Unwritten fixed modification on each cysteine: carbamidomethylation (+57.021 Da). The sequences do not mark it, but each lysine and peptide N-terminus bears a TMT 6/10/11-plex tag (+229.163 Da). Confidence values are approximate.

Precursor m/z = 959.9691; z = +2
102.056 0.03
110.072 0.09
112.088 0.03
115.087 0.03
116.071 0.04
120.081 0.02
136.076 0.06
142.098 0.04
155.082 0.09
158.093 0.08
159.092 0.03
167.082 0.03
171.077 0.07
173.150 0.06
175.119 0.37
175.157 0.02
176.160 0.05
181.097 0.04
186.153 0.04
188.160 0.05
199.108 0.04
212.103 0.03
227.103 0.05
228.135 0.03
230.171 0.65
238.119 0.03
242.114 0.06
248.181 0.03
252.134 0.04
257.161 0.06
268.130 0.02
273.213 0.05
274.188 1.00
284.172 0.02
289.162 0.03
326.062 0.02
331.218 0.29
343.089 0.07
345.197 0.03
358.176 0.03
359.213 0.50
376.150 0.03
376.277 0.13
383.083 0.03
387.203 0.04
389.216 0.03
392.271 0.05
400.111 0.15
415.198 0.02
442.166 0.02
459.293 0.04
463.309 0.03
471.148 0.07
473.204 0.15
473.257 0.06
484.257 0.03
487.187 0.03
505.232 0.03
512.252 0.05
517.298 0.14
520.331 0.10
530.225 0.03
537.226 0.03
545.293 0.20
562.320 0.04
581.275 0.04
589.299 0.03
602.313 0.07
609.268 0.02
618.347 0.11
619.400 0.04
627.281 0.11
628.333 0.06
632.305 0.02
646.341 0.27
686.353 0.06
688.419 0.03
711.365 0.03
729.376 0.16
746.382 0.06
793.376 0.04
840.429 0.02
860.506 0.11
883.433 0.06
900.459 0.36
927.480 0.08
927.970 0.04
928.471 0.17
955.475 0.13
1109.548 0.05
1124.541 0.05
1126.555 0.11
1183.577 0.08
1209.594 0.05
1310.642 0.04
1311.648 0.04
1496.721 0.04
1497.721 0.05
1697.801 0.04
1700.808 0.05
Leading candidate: EWTM[Oxidation]PEPGPPYDVR (99%)
Precursor error: +5.3 ppm
Matched intensity: 67%
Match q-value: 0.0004
Protein match: Myomesin-3 (Myom3, A2ABU4)
Precursor neutral mass: 1917.924 Da
Order not shown by the fragments: P5-E6, P7-G8, P9-Y11
What each peak is:
  102.056 E immonium
  112.088 R-NH3 immonium
  136.076 Y immonium
  155.082 internal-PG
  158.093 y1-NH3
  159.092 W immonium
  175.119 y1
  199.108 internal-PE-CO
  227.103 internal-PE
  230.171 intact tag
  252.134 internal-PGP
  257.161 y2-NH3
  274.188 y2
  331.218 a1
  358.176 internal-PPY
  359.213 b1
  376.150 internal-PYD
  389.216 y3
  415.198 internal-GPPY
  473.204 internal-PPYD
  512.252 internal-PGPPY
  517.298 a2
  545.293 b2
  618.347 a3
  627.281 internal-PGPPYD
  628.333 b3-H2O
  632.305 y5-NH3
  646.341 b3
  729.376 b4-CH4SO
  746.382 y6
  793.376 b4
  883.433 y8-NH3
  900.459 y8
  927.970 p-CH4SO^2
  955.475 b6-CH4SO
  1109.548 b8-CH4SO
  1126.555 y10
  1209.594 y11-CH4SO
  1310.642 y12-CH4SO
  1311.648 y12-CH4SO M+1
  1496.721 y13-CH4SO
  1497.721 y13-CH4SO M+1

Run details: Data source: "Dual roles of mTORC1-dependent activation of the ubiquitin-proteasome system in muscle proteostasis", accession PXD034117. Source organism: Mus musculus. Experimental condition: material: skeletal muscle. The peptides result from digestion with trypsin. The instrument was Q Exactive HF.